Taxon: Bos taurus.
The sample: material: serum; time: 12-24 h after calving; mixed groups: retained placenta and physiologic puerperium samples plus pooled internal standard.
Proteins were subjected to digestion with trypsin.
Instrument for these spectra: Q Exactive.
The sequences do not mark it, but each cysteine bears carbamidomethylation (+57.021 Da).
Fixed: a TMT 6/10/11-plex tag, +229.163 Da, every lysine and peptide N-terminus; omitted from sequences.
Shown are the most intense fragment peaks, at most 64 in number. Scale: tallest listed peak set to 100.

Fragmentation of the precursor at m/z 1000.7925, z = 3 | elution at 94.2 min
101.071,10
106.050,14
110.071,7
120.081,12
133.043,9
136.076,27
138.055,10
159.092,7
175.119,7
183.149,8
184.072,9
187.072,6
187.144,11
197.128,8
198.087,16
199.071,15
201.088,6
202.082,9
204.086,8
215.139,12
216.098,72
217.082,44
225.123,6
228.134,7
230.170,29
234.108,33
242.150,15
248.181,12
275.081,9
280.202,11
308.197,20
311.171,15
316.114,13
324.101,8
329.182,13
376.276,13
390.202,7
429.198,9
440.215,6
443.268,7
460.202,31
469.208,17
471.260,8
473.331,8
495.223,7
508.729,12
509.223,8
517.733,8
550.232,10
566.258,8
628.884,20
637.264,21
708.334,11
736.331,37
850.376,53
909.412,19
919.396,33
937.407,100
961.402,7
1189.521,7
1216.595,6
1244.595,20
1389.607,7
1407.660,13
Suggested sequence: CCSVNSPPLYCNSEIDAEINTLQS (confidence 0.90)
Elemental formula: C121[13C]4H199N32[15N]O46S3; Error: +1.4 ppm; Cleavages seen: 10 of 23; Neutral mass: 2999.356 Da; Order not fixed by the main ion series: P7-L9, C11-L22
Matched peaks: 101.071: immonium Q; 106.050: y1; 133.043: immonium C(cam); 136.076: immonium Y; 184.072: int. NS-H2O; 187.072: int. DA; 187.144: int. TL-CO; 197.128: int. TL-H2O; 201.088: int. AE; 202.082: int. NS; 215.139: int. TL; 216.098: y2-H2O; 217.082: y2-NH3; 228.134: int. IN; 230.170: intact tag; 234.108: y2; 242.150: int. LQ; 275.081: int. CN; 308.197: int. PPL; 316.114: int. DAE; 324.101: int. YC; 329.182: y3-H2O; 390.202: b1; 429.198: int. EIDA; 471.260: int. PPLY; 550.232: b2; 637.264: b3; 708.334: a4; 736.331: b4; 850.376: b5; 909.412: a6; 919.396: b6-H2O; 937.407: b6; 1216.595: a9; 1244.595: b9; 1407.660: b10